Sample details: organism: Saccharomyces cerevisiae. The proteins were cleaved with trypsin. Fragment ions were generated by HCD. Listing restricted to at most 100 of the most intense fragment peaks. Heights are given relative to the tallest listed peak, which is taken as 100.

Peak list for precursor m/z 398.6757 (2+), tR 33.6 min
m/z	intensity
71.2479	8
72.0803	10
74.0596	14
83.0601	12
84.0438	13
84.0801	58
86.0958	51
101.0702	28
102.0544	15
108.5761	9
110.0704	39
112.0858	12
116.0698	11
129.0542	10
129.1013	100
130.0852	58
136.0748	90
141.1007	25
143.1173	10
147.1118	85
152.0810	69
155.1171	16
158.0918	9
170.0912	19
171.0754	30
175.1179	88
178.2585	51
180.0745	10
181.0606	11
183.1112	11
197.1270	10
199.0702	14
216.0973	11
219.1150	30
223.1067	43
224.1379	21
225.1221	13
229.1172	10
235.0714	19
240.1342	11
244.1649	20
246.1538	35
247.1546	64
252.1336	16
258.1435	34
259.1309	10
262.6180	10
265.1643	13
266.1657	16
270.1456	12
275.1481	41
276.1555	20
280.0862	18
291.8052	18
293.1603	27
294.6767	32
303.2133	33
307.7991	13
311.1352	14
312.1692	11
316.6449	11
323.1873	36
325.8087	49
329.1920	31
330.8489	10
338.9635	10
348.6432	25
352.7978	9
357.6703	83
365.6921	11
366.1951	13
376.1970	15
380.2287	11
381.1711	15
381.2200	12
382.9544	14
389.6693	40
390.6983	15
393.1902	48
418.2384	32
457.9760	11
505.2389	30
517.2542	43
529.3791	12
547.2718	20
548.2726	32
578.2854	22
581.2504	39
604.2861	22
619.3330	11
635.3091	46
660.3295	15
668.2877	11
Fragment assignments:
- 84.0438: Imm-Q-NH3
- 101.0702: a1
- 112.0858: Imm-R-NH3
- 158.0918: y1-NH3
- 175.1179: y1
- 199.0702: b2-NH3
- 216.0973: b2
- 246.1538: y2
- 262.6180: y4++
- 329.1920: y3-CH4SO
- 389.6693: precursor-H2O++
- 393.1902: y3
- 517.2542: y5-CH4SO
- 581.2504: y5
- 604.2861: y6-CH4SO
- 668.2877: y6
Suggested sequence: QSGMM(ox)AR
Posterior probability: 0.85
Next best: none of these [0.15]
Formula: C29H53N11O11S2 | Precursor error: +0.1 ppm | Share of listed intensity explained: 19% | Bonds covered: 6 of 6 | Neutral mass: 795.337 Da | Order not fixed by the main ion series: none